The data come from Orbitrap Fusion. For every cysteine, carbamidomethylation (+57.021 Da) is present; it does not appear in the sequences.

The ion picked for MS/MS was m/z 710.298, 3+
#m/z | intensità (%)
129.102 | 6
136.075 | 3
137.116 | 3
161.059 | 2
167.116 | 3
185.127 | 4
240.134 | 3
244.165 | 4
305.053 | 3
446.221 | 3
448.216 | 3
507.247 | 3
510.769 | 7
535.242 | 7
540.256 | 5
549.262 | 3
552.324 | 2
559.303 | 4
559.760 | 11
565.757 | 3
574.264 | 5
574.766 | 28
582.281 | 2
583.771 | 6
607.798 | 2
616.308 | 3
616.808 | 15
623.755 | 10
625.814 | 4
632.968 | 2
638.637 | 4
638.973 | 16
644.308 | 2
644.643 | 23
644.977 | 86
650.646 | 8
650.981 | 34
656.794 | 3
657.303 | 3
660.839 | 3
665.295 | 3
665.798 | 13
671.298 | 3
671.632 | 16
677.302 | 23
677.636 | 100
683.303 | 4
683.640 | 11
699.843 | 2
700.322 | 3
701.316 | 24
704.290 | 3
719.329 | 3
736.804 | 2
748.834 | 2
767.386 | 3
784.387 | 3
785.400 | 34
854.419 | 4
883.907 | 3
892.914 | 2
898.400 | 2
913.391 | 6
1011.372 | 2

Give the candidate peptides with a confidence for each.
R[+10.0083]HCAPS[+79.9663]PDR[+10.0083]S[+79.9663]PELSSSR[+10.0083] - high

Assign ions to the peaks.
167.12 y1-H2O
185.13 y1
446.22 y4
507.25 a4
510.77 y9-H3PO4^2
535.24 b4
540.26 b9-H3PO4^2
559.30 y5
559.76 y9^2
616.81 y11-H3PO4^2
623.76 b10-H3PO4^2
656.79 y11-H2O^2
657.30 y11-H2O^2 M+1
665.80 y11^2
677.64 parent-H3PO4^3
701.32 b6-H3PO4
704.29 parent-H2O^3
736.80 b12-H3PO4^2
748.83 y13-H3PO4^2
767.39 y7-H2O
785.40 y7
854.42 y8-H3PO4
1011.37 b8

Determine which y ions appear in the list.
y1, y4, y5, y7, y9 and y11.

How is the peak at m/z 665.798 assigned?
You are looking at y11^2 at m/z 665.798, which corresponds to the last 11 residues (PDRSPELSSSR), charge 2+.

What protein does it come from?
RNA-binding protein 15 (RBM15, Q96T37), residues 665 to 681.